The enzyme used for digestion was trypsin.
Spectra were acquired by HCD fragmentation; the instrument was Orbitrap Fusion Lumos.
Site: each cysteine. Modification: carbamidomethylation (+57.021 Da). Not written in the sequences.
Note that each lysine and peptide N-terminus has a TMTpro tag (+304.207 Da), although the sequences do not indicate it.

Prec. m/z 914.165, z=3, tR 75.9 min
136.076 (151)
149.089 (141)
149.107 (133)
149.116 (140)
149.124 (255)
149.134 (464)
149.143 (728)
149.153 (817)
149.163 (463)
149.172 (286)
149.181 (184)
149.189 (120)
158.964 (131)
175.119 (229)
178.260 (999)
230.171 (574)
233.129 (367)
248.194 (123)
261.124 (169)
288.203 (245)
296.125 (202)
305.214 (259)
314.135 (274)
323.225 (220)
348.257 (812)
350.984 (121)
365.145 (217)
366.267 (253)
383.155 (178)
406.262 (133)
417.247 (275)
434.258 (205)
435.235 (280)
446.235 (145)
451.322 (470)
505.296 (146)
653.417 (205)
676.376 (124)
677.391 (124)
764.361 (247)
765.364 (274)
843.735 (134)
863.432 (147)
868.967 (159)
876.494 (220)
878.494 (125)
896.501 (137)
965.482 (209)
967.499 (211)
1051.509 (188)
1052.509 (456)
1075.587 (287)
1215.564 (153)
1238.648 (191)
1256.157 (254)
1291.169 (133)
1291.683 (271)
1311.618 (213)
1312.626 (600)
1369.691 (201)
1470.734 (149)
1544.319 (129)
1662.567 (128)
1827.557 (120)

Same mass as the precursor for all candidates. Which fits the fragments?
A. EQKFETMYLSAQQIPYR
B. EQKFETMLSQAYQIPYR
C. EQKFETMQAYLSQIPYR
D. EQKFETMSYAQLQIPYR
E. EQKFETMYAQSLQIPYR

E = EQKFETMYAQSLQIPYR. Matched b and y ions per candidate: 8 for A, 7 for B, 8 for C, 7 for D and 10 for E.

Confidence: 0.99
Interpreted peaks: y1 175.119; y3 435.235; y5 676.376; y7 876.494; y9 1075.587; y10 1238.648; y11 1369.691; y12 1470.734; b1 434.258; b9++ 868.967; b6-H2O++ 677.391; b11-H2O++ 967.499; a1 406.262; Y immonium 136.076; cleaved tag 305.214